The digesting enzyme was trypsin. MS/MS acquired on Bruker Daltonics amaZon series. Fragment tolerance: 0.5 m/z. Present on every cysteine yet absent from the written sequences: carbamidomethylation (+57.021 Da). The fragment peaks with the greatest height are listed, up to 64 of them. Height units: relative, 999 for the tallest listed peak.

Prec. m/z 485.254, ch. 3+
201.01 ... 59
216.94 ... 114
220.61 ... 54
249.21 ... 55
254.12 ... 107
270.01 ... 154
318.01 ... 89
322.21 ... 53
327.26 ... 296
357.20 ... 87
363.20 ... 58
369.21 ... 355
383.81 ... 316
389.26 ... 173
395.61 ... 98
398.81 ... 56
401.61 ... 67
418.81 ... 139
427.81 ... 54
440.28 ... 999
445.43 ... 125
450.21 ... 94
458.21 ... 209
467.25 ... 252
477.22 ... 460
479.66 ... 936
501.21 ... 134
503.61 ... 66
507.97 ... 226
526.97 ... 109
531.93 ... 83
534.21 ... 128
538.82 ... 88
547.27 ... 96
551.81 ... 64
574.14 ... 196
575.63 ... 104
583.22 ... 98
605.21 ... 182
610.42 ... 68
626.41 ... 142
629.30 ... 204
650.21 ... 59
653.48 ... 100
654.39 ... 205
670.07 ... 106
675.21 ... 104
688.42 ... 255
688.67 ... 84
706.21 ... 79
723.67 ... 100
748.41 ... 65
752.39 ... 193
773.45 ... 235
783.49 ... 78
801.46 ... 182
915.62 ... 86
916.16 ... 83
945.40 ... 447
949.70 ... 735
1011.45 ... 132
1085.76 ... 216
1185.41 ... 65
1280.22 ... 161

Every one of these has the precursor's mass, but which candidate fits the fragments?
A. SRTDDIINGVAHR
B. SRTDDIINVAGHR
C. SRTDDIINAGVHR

The answer is B. Matched b and y ions stand at 12 for A, 16 for B and 12 for C.

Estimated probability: 99%
Fragment assignments: 369.21 is y3 +GHR | 440.28 is y4 +A | 220.61 is y4++ | 653.48 is y6 +NV | 383.81 is y7++ +I | 688.42 is b6 | 801.46 is b7 +I | 915.62 is b8 +N | 458.21 is b8++ | 507.97 is b9++ +V | 783.49 is b7-H2O | 547.27 is a5 | 327.26 is y6++ or b3-H2O | 479.66 is precursor-H2O+++